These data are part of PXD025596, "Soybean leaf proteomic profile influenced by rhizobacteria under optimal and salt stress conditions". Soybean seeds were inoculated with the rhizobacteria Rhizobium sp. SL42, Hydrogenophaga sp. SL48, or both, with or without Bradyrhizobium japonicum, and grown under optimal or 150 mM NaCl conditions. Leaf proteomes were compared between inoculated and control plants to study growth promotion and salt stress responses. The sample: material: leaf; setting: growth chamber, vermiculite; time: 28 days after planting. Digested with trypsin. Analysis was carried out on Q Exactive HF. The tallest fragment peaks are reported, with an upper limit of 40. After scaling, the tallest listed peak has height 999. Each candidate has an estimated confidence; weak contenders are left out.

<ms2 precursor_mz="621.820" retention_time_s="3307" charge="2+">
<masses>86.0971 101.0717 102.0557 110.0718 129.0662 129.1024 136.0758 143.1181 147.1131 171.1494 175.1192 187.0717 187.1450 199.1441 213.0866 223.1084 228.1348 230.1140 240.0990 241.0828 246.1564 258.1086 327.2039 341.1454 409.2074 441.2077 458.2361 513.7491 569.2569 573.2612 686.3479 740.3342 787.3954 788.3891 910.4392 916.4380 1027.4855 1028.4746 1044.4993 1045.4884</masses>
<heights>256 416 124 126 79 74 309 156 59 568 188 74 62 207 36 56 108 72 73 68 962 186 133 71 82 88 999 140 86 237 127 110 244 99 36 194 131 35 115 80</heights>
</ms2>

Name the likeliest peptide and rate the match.
VVQETIDPDAR 99%

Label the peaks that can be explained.
imm. L/I at 86.0971, imm. Q at 101.0717, imm. E at 102.0557, a2 at 171.1494, y1 at 175.1192, int(DA) at 187.0717, b2 at 199.1441, int(DP) at 213.0866, int(VQ) at 228.1348, int(QE-CO) at 230.1140, int(QE-H2O) at 240.0990, y2 at 246.1564, int(QE) at 258.1086, b3 at 327.2039, y4-NH3 at 441.2077, y4 at 458.2361, y9-H2O++ at 513.7491, y5 at 573.2612, y6 at 686.3479, y7 at 787.3954, y8 at 916.4380, y9 at 1044.4993

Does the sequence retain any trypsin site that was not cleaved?
Missed sites: 0.

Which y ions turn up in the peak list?
y1, y2, y4, y5, y6, y7, y8 and y9.